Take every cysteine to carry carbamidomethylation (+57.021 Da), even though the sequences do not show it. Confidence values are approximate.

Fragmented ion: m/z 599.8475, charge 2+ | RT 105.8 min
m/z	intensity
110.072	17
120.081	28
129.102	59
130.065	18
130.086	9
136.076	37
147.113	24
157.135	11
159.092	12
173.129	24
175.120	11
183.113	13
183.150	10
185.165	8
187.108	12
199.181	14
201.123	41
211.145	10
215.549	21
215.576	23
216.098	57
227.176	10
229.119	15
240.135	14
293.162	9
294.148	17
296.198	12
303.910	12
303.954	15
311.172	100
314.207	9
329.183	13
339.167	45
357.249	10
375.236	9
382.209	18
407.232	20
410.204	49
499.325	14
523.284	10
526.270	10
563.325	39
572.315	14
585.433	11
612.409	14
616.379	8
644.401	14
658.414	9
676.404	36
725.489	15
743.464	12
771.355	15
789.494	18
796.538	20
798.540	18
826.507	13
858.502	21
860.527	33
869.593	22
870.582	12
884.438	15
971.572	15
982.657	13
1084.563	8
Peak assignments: a4 at 311.172, y1-H2O at 129.102, b5 at 410.204, b4 at 339.167, y5 at 563.325, y6 at 676.404, y8 at 860.527, y1 at 147.113, y3 at 407.232, y7 at 789.494, a5 at 382.209, y2 at 294.148, y7-CH4SO at 725.489, y6-CH4SO at 612.409, y5-CH4SO at 499.325, b6 at 523.284, y1-NH3 at 130.086
Top hit: AD(-h2o)GLAILGVLM(ox)K, probability 85%
Mods: dehydration on D2 and oxidation on M11
Formula: C54H95N13O15S
Calculated monoisotopic mass: 1197.6791 Da
Mass error: +1.1 ppm
Explained intensity: 41%

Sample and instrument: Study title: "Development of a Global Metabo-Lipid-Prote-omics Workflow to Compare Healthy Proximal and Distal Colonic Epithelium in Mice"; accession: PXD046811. The specimen is from Mus musculus. Experimental condition: genotype: wild type; health: healthy. Cleavage enzyme: trypsin. Instrument: Q Exactive HF-X (fragmentation by HCD).